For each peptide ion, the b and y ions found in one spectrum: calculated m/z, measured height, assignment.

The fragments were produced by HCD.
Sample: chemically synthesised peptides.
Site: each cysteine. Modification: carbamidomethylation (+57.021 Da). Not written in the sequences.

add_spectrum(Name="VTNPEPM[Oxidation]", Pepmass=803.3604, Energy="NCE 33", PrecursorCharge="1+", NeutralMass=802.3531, ions=[
    (166.05, 70, "y1"),
    (263.11, 999, "y2"),
    (315.17, 60, "b3"),
    (412.22, 40, "b4"),
    (489.20, 140, "y4"),
    (541.26, 40, "b5"),
    (603.24, 20, "y5")
])

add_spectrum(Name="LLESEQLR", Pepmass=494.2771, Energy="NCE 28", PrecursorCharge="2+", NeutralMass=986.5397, ions=[
    (175.12, 30, "y1"),
    (227.18, 300, "b2"),
    (288.20, 30, "y2"),
    (356.22, 30, "b3"),
    (416.26, 40, "y3"),
    (437.74, 40, "y7^2"),
    (545.30, 50, "y4"),
    (632.34, 330, "y5"),
    (761.38, 999, "y6"),
    (874.46, 170, "y7")
])

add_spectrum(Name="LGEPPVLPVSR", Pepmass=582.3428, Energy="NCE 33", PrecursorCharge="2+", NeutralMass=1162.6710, ions=[
    (171.11, 60, "b2"),
    (175.12, 10, "y1"),
    (300.16, 30, "b3"),
    (384.24, 180, "y7^2"),
    (397.21, 10, "b4"),
    (432.77, 999, "y8^2"),
    (458.27, 150, "y4"),
    (571.36, 80, "y5"),
    (670.42, 40, "y6"),
    (767.48, 220, "y7"),
    (864.53, 140, "y8"),
    (1050.59, 20, "y10")
])

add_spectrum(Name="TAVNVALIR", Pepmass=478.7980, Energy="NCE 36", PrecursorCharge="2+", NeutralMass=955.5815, ions=[
    (173.09, 759, "b2"),
    (175.12, 260, "y1"),
    (272.16, 70, "b3"),
    (288.20, 80, "y2"),
    (386.20, 40, "b4"),
    (401.29, 170, "y3"),
    (472.32, 579, "y4"),
    (485.27, 10, "b5"),
    (571.39, 380, "y5"),
    (685.44, 999, "y6"),
    (784.50, 559, "y7"),
    (855.54, 60, "y8")
])

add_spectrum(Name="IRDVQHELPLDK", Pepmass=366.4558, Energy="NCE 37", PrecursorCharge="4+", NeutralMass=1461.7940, ions=[
    (147.11, 380, "y1"),
    (193.11, 20, "b3^2"),
    (236.64, 50, "y4^2"),
    (262.14, 460, "y2"),
    (270.19, 30, "b2"),
    (306.68, 10, "b5^2"),
    (375.21, 460, "b6^2"),
    (385.22, 180, "b3"),
    (426.23, 70, "y7^2"),
    (439.73, 460, "b7^2"),
    (472.28, 80, "y4"),
    (484.29, 120, "b4"),
    (496.27, 60, "b8^2"),
    (585.36, 60, "y5"),
    (612.35, 999, "b5"),
    (749.41, 160, "b6"),
    (878.45, 30, "b7")
])

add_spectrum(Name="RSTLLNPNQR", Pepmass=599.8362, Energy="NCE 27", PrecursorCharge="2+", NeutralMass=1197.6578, ions=[
    (175.12, 714, "y1"),
    (244.14, 95, "b2"),
    (303.18, 48, "y2"),
    (345.19, 48, "b3"),
    (458.27, 95, "b4"),
    (514.27, 333, "y4"),
    (571.36, 333, "b5"),
    (628.32, 238, "y5"),
    (685.40, 999, "b6"),
    (741.40, 95, "y6"),
    (854.48, 95, "y7"),
    (896.49, 190, "b8"),
    (955.53, 143, "y8"),
    (1024.55, 333, "b9"),
    (1042.56, 523, "y9")
])

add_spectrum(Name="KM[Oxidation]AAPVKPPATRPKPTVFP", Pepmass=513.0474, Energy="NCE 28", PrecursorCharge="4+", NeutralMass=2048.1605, ions=[
    (116.07, 999, "y1"),
    (258.14, 29, "b5^2"),
    (263.14, 304, "y2"),
    (276.14, 29, "b2"),
    (418.21, 116, "b4"),
    (420.24, 188, "b8^2"),
    (422.24, 29, "b12^3"),
    (436.59, 72, "y12^3"),
    (468.77, 43, "b9^2"),
    (497.29, 72, "b14^3"),
    (557.32, 43, "y10^2"),
    (563.33, 43, "b16^3"),
    (596.35, 304, "b17^3"),
    (605.85, 72, "y11^2"),
    (614.33, 333, "b6"),
    (645.37, 869, "b18^3"),
    (654.38, 304, "y12^2"),
    (718.42, 43, "y13^2"),
    (742.43, 246, "b7")
])

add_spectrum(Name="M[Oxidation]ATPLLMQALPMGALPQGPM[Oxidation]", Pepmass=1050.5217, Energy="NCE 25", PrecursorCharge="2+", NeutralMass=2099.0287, ions=[
    (219.08, 30, "b2"),
    (263.11, 190, "y2"),
    (320.13, 270, "y3"),
    (448.19, 20, "y4"),
    (530.26, 30, "b5"),
    (545.24, 999, "y5"),
    (643.35, 50, "b6"),
    (658.32, 100, "y6"),
    (774.39, 40, "b7"),
    (786.38, 30, "y8"),
    (902.45, 40, "b8"),
    (973.48, 130, "b9"),
    (1014.47, 569, "y10"),
    (1086.57, 340, "b10"),
    (1127.56, 60, "y11"),
    (1198.60, 20, "y12"),
    (1314.66, 20, "b12"),
    (1442.72, 50, "b14"),
    (1457.69, 20, "y14"),
    (1555.80, 110, "b15"),
    (1780.92, 20, "y17")
])

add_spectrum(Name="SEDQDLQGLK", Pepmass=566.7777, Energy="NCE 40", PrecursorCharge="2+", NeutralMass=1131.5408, ions=[
    (147.11, 639, "y1"),
    (217.08, 959, "b2"),
    (260.20, 210, "y2"),
    (317.22, 999, "y3"),
    (332.11, 180, "b3"),
    (445.28, 380, "y4"),
    (460.17, 20, "b4"),
    (558.36, 420, "y5"),
    (575.19, 20, "b5"),
    (673.39, 380, "y6"),
    (801.45, 130, "y7"),
    (916.47, 310, "y8")
])

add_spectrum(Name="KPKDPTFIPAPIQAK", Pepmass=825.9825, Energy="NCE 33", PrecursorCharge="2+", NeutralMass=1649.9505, ions=[
    (147.11, 160, "y1"),
    (218.15, 230, "y2"),
    (226.15, 440, "b2"),
    (346.21, 190, "y3"),
    (354.25, 110, "b3"),
    (464.27, 60, "b8^2"),
    (469.28, 340, "b4"),
    (512.79, 70, "b9^2"),
    (548.31, 110, "b10^2"),
    (556.35, 649, "y5"),
    (596.84, 100, "b11^2"),
    (627.38, 80, "y6"),
    (653.38, 30, "b12^2"),
    (713.41, 90, "y13^2"),
    (717.41, 60, "b13^2"),
    (724.44, 999, "y7"),
    (752.93, 40, "b14^2"),
    (761.94, 150, "y14^2"),
    (814.45, 110, "b7"),
    (837.52, 150, "y8"),
    (927.53, 539, "b8"),
    (984.59, 70, "y9"),
    (1024.58, 30, "b9"),
    (1085.64, 50, "y10"),
    (1095.62, 320, "b10"),
    (1182.69, 460, "y11"),
    (1297.72, 130, "y12"),
    (1305.76, 130, "b12"),
    (1425.81, 50, "y13"),
    (1433.82, 40, "b13"),
    (1504.85, 30, "b14"),
    (1522.86, 30, "y14")
])

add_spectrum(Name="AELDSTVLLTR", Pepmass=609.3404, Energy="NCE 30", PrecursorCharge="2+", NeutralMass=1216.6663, ions=[
    (175.12, 70, "y1"),
    (201.09, 999, "b2"),
    (276.17, 180, "y2"),
    (314.17, 120, "b3"),
    (389.25, 220, "y3"),
    (429.20, 80, "b4"),
    (502.33, 410, "y4"),
    (509.30, 30, "y9^2"),
    (516.23, 10, "b5"),
    (601.40, 310, "y5"),
    (702.45, 320, "y6"),
    (789.48, 699, "y7"),
    (904.51, 989, "y8"),
    (1017.59, 799, "y9")
])

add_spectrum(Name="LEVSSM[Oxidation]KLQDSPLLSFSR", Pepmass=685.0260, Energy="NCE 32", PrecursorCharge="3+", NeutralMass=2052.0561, ions=[
    (175.12, 80, "y1"),
    (243.13, 999, "b2"),
    (262.15, 50, "y2"),
    (342.20, 70, "b3"),
    (409.22, 100, "y3"),
    (410.24, 120, "y7^2"),
    (429.23, 20, "b4"),
    (496.25, 350, "y4"),
    (574.29, 10, "b10^2"),
    (609.34, 350, "y5"),
    (617.80, 10, "b11^2"),
    (695.89, 90, "y12^2"),
    (722.42, 140, "y6"),
    (769.41, 30, "y13^2"),
    (791.40, 30, "b7"),
    (812.92, 80, "y14^2"),
    (819.47, 430, "y7"),
    (856.44, 210, "y15^2"),
    (904.48, 30, "b8"),
    (905.97, 210, "y16^2"),
    (906.50, 460, "y8"),
    (970.49, 60, "y17^2"),
    (1021.53, 240, "y9"),
    (1032.54, 10, "b9"),
    (1147.57, 10, "b10"),
    (1149.59, 230, "y10"),
    (1234.60, 20, "b11"),
    (1262.67, 160, "y11"),
    (1390.77, 30, "y12")
])

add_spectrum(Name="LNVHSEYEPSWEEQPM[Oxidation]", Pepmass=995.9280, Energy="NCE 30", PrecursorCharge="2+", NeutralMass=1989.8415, ions=[
    (166.05, 110, "y1"),
    (263.11, 999, "y2"),
    (391.16, 20, "y3"),
    (464.26, 40, "b4"),
    (551.29, 30, "b5"),
    (680.34, 50, "b6"),
    (843.40, 50, "b7"),
    (972.44, 200, "b8"),
    (1019.41, 10, "y8"),
    (1156.53, 20, "b10"),
    (1342.61, 20, "b11"),
    (1471.65, 20, "b12"),
    (1600.69, 20, "b13"),
    (1728.75, 40, "b14")
])